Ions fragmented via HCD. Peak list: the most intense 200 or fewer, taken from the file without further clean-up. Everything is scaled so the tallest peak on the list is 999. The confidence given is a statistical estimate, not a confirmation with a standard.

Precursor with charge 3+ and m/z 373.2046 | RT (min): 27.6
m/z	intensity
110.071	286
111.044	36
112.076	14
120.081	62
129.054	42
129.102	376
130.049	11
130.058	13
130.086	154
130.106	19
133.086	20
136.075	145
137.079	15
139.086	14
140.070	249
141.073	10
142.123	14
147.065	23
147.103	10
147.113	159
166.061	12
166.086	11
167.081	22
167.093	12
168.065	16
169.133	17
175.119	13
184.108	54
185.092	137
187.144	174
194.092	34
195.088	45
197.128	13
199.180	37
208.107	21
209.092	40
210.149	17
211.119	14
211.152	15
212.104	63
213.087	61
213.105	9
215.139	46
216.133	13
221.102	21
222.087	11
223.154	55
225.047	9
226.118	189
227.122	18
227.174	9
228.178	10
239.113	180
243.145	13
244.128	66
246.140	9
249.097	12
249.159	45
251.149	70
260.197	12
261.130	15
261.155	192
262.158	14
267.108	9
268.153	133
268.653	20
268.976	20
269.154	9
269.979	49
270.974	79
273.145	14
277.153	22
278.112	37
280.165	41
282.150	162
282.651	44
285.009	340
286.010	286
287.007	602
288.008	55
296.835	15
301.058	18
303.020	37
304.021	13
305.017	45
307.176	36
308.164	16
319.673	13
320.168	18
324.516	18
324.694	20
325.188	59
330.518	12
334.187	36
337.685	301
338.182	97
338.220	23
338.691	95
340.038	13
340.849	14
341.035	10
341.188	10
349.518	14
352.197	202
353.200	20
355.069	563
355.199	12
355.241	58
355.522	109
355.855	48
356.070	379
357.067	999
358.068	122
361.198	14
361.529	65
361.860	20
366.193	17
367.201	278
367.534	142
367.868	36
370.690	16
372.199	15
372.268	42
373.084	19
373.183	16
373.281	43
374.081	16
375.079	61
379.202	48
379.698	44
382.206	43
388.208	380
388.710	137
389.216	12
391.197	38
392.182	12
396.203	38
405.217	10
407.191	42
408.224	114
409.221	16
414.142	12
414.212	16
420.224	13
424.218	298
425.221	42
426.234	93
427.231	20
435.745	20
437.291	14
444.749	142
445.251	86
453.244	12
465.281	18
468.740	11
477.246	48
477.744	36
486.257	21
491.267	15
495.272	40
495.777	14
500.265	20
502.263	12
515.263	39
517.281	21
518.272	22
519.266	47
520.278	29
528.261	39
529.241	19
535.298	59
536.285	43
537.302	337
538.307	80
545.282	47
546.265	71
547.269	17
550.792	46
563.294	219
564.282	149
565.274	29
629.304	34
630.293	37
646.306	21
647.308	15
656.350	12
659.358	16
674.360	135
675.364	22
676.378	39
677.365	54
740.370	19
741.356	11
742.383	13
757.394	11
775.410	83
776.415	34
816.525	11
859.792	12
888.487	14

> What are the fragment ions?
110.071 is H immonium; 129.102 is y1-H2O; 130.086 is y1-NH3; 136.075 is Y immonium; 137.079 is Y immonium M+1; 147.113 is y1; 212.104 is b2-H2O; 213.087 is b2-NH3; 213.105 is b2-H2O M+1; 243.145 is y2-H2O; 244.128 is y2-NH3; 261.155 is y2; 262.158 is y2 M+1; 282.150 is b5-H2O^2; 282.651 is b5-H2O^2 M+1; 296.835 is y7^3; 325.188 is b3-H2O; 330.518 is y8^3; 334.187 is int(LTH-H2O); 337.685 is y5^2; 352.197 is int(LTH); 353.200 is int(LTH) M+1; 367.201 is p-H2O^3; 367.534 is p-H2O^3 M+1; 367.868 is p-H2O^3 M+2; 379.202 is y6-H2O^2; 379.698 is y6-NH3^2; 388.208 is y6^2; 388.710 is y6^2 M+1; 391.197 is int(IYN); 407.191 is y3-NH3; 414.212 is int(HIY); 420.224 is b7-H2O^2; 424.218 is y3; 425.221 is y3 M+1; 426.234 is b4-H2O; 435.745 is y7-H2O^2; 444.749 is y7^2; 445.251 is y7^2 M+1; 453.244 is int(TLTH); 465.281 is int(LTHI); 477.246 is b8-H2O^2; 477.744 is b8-H2O^2 M+1; 495.272 is y8^2; 495.777 is y8^2 M+1; 515.263 is int(THIY); 520.278 is y4-NH3; 537.302 is y4; 538.307 is y4 M+1; 563.294 is b5-H2O; 564.282 is b5-NH3; 674.360 is y5; 675.364 is y5 M+1; 676.378 is b6-H2O; 677.365 is b6-NH3; 757.394 is y6-H2O; 775.410 is y6; 776.415 is y6 M+1; 888.487 is y7

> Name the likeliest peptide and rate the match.
QTLTHIYNK (confidence 0.99)